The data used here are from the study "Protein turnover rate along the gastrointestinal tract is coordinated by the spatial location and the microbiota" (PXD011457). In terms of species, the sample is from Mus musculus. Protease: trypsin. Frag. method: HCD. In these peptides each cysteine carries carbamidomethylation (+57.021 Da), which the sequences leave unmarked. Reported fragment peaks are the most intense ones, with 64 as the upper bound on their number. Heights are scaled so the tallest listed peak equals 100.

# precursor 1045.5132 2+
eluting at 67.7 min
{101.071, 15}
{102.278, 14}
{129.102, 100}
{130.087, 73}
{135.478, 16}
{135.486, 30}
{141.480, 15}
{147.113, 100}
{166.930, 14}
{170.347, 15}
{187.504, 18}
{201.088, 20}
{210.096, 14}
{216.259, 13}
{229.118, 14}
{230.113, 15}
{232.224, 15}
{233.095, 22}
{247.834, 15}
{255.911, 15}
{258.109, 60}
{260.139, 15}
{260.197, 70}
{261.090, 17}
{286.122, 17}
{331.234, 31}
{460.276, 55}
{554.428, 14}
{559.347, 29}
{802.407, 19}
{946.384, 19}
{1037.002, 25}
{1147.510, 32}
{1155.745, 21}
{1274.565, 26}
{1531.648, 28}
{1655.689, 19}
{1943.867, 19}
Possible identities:
* EMAEERAESLQQEVEALK (strong)
Modifications: none
Theoretical neutral mass: 2088.9997 Da
Intensity explained: 65%
Cleavages seen: 8 of 17
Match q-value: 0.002
Species: Mus musculus
Stretches of unproven order: E1-M2, A3-E8, S9-Q11, Q12-E13
Assignments: y1 147.113 | y2 260.197 | y3 331.234 | y4 460.276 | y5 559.347 | b2 261.090 | b8 946.384 | b11 1274.565 | y1-H2O 129.102 | y1-NH3 130.087 | a2 233.095 | prec-NH3++ 1037.002 | internal-AE 201.088 | internal-EV 229.118 | internal-QE-CO 230.113 | internal-QE 258.109 | Q immonium 101.071